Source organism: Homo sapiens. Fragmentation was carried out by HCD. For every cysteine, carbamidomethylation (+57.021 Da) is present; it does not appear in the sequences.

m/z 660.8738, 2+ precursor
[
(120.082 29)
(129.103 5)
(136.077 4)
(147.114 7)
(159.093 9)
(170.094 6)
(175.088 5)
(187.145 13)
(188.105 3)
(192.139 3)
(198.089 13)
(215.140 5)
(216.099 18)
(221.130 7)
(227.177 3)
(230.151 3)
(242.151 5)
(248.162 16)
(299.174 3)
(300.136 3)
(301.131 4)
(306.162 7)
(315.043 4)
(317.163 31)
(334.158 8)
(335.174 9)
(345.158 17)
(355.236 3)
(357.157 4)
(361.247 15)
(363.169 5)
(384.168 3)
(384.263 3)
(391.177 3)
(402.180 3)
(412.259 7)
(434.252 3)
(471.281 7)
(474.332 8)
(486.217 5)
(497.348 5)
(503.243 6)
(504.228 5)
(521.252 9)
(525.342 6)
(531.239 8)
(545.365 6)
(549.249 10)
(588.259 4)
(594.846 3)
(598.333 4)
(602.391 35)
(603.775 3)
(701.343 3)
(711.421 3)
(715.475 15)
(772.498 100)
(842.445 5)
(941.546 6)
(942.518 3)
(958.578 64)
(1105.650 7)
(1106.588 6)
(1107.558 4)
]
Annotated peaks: 147.114 is y1 | 248.162 is y2 | 361.247 is y3 | 474.332 is y4 | 545.365 is y5 | 602.391 is y6 | 715.475 is y7 | 772.498 is y8 | 958.578 is y9 | 1105.650 is y10 | 216.099 is b3 | 363.169 is b4 | 549.249 is b5 | 129.103 is y1-H2O | 230.151 is y2-H2O | 941.546 is y9-NH3 | 471.281 is y9-NH3 2+ | 594.846 is y11-H2O 2+ | 198.089 is b3-H2O | 345.158 is b4-H2O | 531.239 is b5-H2O | 588.259 is b6-H2O | 701.343 is b7-H2O | 188.105 is a3 | 335.174 is a4 | 521.252 is a5 | 187.145 is LT-CO internal | 215.140 is LT internal | 227.177 is LL internal | 242.151 is LGA internal | 299.174 is GLGA internal | 306.162 is FW-CO internal | 334.158 is FW internal | 355.236 is LGAL internal | 391.177 is FWG internal | 120.082 is immonium F | 159.093 is immonium W
Ranking:
1. GGTFWGLGALLTK, 99%
Formula: C63H97N15O16
Calculated monoisotopic mass: 1319.7238 Da
Precursor mass error: +7.0 ppm
Intensity explained: 77%
Neutral mass: 1319.733 Da